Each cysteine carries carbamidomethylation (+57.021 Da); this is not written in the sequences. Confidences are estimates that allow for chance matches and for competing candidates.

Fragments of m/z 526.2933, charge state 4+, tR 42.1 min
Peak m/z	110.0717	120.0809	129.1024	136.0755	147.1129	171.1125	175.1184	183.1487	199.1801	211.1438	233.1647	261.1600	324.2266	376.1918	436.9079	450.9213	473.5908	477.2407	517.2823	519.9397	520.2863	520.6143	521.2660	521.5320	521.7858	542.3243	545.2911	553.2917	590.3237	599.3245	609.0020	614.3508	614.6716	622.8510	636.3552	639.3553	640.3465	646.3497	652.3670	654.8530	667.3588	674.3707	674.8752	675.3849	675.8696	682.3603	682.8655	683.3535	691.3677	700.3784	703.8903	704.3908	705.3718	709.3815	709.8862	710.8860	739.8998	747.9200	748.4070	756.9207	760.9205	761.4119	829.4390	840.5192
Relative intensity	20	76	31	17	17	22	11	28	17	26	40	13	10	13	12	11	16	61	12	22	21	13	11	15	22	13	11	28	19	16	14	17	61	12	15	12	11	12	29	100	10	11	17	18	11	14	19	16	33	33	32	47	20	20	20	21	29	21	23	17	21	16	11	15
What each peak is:
175.12	y1 +R
376.19	y3 +SN
477.24	y4 +T
590.32	y5 +L
703.89	y12++
760.92	y13++ +N
829.44	y14++ +H
553.29	y14+++
614.67	y16+++ +AI
652.37	y17+++ +L
261.16	b2 +FL
700.38	b12++
756.92	b13++ +I
646.35	y11-H2O++
691.37	b12-H2O++
747.92	b13-H2O++
748.41	b13-NH3++
233.16	a2
521.79	precursor-H2O++++
183.15	int(PL-CO)
211.14	int(PL)
520.29	int(LRYS)
110.07	imm H
120.08	imm F
136.08	imm Y
704.39	y12++ 13C
Putative peptide: FLAIHNPLRYSSILTSNR (confident, 99%)
Formula: C95H152N28O26 | Monoisotopic mass: 2101.1433 Da | Precursor error: +0.4 ppm | Explained intensity: 52% | Backbone bonds with an ion: 10 of 17 | Measured neutral mass: 2101.144 Da

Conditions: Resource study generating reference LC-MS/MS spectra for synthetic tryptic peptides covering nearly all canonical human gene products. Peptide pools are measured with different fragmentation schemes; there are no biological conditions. Fragmentation technique: HCD. No biological sample was used; the peptides were synthesised.